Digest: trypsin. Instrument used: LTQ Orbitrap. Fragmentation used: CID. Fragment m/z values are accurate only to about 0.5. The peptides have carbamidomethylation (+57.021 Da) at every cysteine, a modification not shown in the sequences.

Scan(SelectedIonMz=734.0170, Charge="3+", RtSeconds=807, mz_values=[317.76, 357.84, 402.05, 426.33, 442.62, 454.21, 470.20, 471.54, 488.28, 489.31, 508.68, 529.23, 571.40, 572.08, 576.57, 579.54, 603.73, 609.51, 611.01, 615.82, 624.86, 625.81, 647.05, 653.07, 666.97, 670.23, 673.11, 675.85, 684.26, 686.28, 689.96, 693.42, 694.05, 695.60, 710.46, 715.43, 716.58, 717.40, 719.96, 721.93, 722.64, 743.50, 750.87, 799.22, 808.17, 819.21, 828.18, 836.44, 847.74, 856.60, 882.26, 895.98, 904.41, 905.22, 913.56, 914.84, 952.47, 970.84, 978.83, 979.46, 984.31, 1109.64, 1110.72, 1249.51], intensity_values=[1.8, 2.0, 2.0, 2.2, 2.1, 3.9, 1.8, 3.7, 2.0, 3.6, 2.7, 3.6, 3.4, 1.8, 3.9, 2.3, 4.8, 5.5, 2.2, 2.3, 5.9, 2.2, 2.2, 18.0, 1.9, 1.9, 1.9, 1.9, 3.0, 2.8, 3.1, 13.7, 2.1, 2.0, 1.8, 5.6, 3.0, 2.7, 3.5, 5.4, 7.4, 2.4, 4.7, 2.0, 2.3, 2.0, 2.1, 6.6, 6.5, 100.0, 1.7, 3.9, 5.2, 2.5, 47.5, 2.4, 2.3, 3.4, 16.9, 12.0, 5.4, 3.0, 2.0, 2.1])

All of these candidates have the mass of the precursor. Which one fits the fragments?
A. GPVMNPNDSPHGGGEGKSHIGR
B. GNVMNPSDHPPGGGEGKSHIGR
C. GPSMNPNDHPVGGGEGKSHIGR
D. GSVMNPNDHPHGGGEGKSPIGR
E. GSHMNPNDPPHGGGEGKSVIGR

GSVMNPNDHPHGGGEGKSPIGR, labeled D.

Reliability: 0.99
Labelled peaks:
mz,ion
856.60,y17++
913.56,y18++
653.07,y19+++
978.83,y19++
693.42,y14++
836.44,b17++
624.86,y13++
750.87,y15++
489.31,b5+
529.23,y5+
952.47,b9+